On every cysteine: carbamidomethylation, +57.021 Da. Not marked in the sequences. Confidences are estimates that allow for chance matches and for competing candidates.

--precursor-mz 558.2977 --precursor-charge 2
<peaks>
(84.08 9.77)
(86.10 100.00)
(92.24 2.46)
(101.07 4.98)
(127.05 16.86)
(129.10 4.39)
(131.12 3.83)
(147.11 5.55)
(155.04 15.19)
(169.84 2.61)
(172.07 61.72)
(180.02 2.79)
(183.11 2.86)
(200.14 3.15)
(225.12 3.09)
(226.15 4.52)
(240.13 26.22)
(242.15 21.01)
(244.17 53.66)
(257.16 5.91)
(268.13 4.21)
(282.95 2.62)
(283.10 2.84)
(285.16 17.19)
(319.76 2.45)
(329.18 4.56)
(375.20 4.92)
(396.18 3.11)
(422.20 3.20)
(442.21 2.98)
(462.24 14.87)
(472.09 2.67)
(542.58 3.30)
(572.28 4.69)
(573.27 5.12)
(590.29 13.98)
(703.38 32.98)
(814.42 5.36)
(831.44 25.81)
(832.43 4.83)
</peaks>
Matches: {"GNIQIQSMPK": "confident"}
Mods: none; Formula: C47H82N14O15S; Error: +0.3 ppm; Bonds covered: 8 of 9; Precursor neutral mass: 1114.581 Da; Order not shown by the fragments: G1-N2
Identified fragments:
<peaks>
(84.08 9.77) K-NH3 immonium
(86.10 100.00) L/I immonium
(92.24 2.46) unassigned
(101.07 4.98) Q immonium
(127.05 16.86) unassigned
(129.10 4.39) y1-H2O
(131.12 3.83) unassigned
(147.11 5.55) y1
(155.04 15.19) b2-NH3
(169.84 2.61) unassigned
(172.07 61.72) b2
(180.02 2.79) unassigned
(183.11 2.86) unassigned
(200.14 3.15) unassigned
(225.12 3.09) unassigned
(226.15 4.52) y2-H2O
(240.13 26.22) unassigned
(242.15 21.01) int IQ
(244.17 53.66) y2
(257.16 5.91) a3
(268.13 4.21) b3-NH3
(282.95 2.62) unassigned
(283.10 2.84) unassigned
(285.16 17.19) b3
(319.76 2.45) unassigned
(329.18 4.56) int IQS
(375.20 4.92) y3
(396.18 3.11) b4-NH3
(422.20 3.20) unassigned
(442.21 2.98) unassigned
(462.24 14.87) y4
(472.09 2.67) unassigned
(542.58 3.30) unassigned
(572.28 4.69) y5-H2O
(573.27 5.12) y5-NH3
(590.29 13.98) y5
(703.38 32.98) y6
(814.42 5.36) y7-NH3
(831.44 25.81) y7
(832.43 4.83) unassigned
</peaks>

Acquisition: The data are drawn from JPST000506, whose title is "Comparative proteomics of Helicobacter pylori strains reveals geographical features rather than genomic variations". Experimental condition: organism: Helicobacter pylori. Proteolysis: trypsin.